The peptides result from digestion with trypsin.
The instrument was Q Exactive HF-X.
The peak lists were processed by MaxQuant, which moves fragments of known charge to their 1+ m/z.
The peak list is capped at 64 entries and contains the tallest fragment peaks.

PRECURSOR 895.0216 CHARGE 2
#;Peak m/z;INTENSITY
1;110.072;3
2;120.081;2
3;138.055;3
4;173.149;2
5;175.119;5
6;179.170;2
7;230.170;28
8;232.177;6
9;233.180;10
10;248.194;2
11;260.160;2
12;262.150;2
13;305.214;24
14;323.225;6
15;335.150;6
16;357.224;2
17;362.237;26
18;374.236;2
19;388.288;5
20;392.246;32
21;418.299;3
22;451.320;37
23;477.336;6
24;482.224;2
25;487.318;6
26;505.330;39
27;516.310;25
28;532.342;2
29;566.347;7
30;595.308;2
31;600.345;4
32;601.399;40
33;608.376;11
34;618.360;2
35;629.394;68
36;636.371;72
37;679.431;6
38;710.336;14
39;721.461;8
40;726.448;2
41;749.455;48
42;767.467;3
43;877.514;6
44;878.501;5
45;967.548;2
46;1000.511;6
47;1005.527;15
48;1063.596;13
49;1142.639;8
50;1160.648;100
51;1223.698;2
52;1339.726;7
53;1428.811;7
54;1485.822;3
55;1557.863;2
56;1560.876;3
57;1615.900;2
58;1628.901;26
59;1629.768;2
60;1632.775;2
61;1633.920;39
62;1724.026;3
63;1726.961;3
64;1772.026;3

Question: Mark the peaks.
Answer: whole tag (305.214); b1 (362.237); y1 (451.320); PPASE internal (482.224); b3 (516.310); y2 (566.347); PPASEL internal (595.308); a4 (601.399); b4 (629.394); y3 (679.431); b5 (726.448); y7 (1063.596); y8-H2O (1142.639); y8 (1160.648); b10 (1223.698)

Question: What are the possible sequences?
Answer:
  [+304.2071]-GPGLPPASELDK[+304.2071], very high